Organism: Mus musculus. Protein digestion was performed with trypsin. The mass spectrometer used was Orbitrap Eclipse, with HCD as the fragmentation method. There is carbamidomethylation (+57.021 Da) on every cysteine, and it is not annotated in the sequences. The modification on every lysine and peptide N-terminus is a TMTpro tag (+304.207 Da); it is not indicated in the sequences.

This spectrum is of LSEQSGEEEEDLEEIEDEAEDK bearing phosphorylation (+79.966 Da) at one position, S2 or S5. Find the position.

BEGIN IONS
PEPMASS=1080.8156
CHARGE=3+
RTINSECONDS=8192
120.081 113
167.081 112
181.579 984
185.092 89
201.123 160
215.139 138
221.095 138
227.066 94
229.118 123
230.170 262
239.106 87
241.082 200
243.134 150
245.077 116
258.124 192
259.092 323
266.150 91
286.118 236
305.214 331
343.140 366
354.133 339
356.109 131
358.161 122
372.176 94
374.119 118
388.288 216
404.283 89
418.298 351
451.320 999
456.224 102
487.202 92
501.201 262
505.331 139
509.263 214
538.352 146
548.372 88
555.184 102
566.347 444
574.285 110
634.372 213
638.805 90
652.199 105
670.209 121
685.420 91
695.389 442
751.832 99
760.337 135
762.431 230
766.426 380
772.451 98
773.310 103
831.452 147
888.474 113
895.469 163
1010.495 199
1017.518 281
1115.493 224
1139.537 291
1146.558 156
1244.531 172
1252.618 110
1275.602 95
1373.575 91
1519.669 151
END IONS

The site of modification is S5; the peptide is LSEQS[Phospho]GEEEEDLEEIEDEAEDK. ion(s): b_2 at 505.331, b_3 at 634.372 and b_4 at 762.431 | fits: S5 | does not fit: S2.

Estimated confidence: very high
Annotation: 201.123 int(DL-CO), 215.139 int(LE-CO), 227.066 int(ED-H2O), 229.118 int(DL), 241.082 int(EE-H2O), 243.134 int(LE), 245.077 int(ED), 259.092 int(EE), 305.214 tag ion, 356.109 int(EED-H2O), 358.161 int(EDL), 372.176 int(LEE), 374.119 int(EED), 418.298 b_1, 451.320 y_1, 487.202 int(EEDL), 505.331 b_2, 566.347 y_2, 634.372 b_3, 695.389 y_3, 762.431 b_4, 766.426 y_4, 831.452 b_5-H3PO4, 888.474 b_6-H3PO4, 895.469 y_5, 1010.495 y_6, 1017.518 b_7-H3PO4, 1115.493 b_7, 1139.537 y_7, 1146.558 b_8-H3PO4, 1244.531 b_8, 1252.618 y_8, 1275.602 b_9-H3PO4, 1373.575 b_9, 1519.669 b_11-H3PO4